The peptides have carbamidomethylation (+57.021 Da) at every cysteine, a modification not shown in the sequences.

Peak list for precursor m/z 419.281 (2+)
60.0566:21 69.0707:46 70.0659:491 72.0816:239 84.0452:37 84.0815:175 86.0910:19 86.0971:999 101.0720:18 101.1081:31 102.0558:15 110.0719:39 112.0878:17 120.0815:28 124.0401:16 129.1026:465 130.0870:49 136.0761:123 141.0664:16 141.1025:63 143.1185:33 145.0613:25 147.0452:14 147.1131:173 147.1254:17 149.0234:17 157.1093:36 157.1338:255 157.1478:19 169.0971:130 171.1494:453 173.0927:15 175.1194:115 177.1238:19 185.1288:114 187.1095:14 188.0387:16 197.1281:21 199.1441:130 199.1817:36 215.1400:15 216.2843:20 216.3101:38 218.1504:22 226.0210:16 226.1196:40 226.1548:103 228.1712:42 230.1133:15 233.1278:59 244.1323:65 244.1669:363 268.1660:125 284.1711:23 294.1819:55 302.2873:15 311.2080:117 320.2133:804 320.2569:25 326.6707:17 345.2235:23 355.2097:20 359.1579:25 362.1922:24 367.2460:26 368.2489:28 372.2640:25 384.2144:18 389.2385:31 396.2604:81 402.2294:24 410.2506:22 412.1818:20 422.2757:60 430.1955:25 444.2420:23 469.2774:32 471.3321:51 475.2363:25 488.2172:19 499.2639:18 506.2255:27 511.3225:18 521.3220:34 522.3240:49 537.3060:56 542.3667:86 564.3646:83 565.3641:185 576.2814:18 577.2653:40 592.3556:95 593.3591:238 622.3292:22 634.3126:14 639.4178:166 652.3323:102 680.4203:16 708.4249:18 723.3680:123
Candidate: VVPAVKPK [almost certain]
Theoretical neutral mass: 836.5484 Da; Matched intensity: 47%; Backbone bonds with an ion: 6 of 7; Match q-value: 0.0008; Taxon: Ectocarpus siliculosus; Precursor neutral mass: 836.547 Da; Residues whose order the peaks leave open: none
Annotation: P immonium = 70.0659 | V immonium = 72.0816 | K-17 immonium = 84.0815 | K immonium = 101.1081 | y(1)-18 = 129.1026 | y(1)-17 = 130.0870 | y(1) = 147.1131 | a(2) = 171.1494 | b(2) = 199.1441 | y(2)-18 = 226.1548 | y(2) = 244.1669 | int VPA = 268.1660 | y(6)^2 = 320.2133 | y(3) = 372.2640 | int PAVK = 396.2604 | y(4) = 471.3321 | y(5) = 542.3667 | y(6) = 639.4178

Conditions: In terms of species, the sample is from Ectocarpus siliculosus. The sample: strain: Ec32; material: histones from isolated nuclei; extract: acid-extracted histones, SDS-PAGE gel band, protease digest. Digestion: trypsin. Spectra from Q Exactive HF-X, fragmentation method HCD.